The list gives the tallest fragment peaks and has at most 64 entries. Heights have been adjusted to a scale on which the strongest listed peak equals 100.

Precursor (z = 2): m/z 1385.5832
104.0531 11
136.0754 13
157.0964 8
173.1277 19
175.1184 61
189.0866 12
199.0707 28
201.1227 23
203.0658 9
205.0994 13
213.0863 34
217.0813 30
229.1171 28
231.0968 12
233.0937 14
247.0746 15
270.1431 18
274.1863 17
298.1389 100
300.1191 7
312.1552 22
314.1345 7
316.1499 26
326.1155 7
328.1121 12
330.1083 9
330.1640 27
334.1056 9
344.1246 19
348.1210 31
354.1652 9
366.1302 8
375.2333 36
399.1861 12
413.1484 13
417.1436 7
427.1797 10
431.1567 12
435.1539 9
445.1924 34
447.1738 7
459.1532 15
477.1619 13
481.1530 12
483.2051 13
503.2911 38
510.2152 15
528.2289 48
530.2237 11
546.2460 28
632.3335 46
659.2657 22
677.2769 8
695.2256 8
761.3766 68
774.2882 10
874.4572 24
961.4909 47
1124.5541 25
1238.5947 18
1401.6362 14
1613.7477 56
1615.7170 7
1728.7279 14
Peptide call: DTVETMDSYDPDYNYSIEEQTVR
Estimated probability: 99%
PTMs: none
Bonds covered: 15 of 22
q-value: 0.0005
Neutral mass: 2769.152 Da
Residues the ladder does not order: D1-T2, T5-M6, D7-D10, P11-Y13
Annotation:
104.0531	imm. M
136.0754	imm. Y
173.1277	internal TV-CO
175.1184	y1
189.0866	a2
199.0707	b2-H2O
201.1227	internal TV
203.0658	internal DS
205.0994	internal TM-CO
213.0863	internal DP
217.0813	b2
229.1171	internal VE
231.0968	internal ET
233.0937	internal TM
247.0746	internal MD
274.1863	y2
298.1389	b3-H2O
312.1552	internal TVE-H2O
316.1499	b3
328.1121	internal DPD
330.1083	internal TMD-H2O
330.1640	internal TVE
334.1056	internal MDS
348.1210	internal TMD
366.1302	internal DSY
375.2333	y3
427.1797	b4-H2O
435.1539	internal TMDS
445.1924	b4
477.1619	internal ETMD
481.1530	internal DSYD
503.2911	y4
528.2289	b5-H2O
632.3335	y5
659.2657	b6-H2O
677.2769	b6
761.3766	y6
774.2882	b7-H2O
874.4572	y7
961.4909	y8
1124.5541	y9
1238.5947	y10
1613.7477	y13

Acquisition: The digest was prepared with trypsin. How were the spectra acquired? On Q Exactive, using HCD.